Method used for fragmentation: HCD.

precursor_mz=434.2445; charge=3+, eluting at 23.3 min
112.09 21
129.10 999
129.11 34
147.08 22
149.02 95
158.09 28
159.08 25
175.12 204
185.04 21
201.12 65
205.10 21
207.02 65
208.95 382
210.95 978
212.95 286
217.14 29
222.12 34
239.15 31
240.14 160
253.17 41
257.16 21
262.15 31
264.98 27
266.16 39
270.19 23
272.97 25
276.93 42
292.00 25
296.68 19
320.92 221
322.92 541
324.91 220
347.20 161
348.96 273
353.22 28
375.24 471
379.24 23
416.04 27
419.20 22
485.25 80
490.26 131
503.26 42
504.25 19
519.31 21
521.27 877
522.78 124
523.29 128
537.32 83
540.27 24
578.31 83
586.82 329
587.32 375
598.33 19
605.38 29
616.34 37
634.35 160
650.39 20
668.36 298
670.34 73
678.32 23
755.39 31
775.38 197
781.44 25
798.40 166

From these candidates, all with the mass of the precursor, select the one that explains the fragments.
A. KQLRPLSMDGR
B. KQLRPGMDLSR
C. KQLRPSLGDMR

Option B. The counts of b and y ions that match are 6 for A, 9 for B and 6 for C.

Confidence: confident, 99%
What each peak is: 112.09 = imm(R-NH3), 129.11 = imm(R), 158.09 = y1-NH3, 175.12 = y1, 239.15 = b2-H2O, 240.14 = b2-NH3, 257.16 = b2, 262.15 = y2, 375.24 = y3, 490.26 = y4, 522.78 = y9²⁺, 523.29 = y9²⁺ 13C, 578.31 = y10-NH3²⁺, 586.82 = y10²⁺, 587.32 = y10²⁺ 13C, 678.32 = y6, 775.38 = y7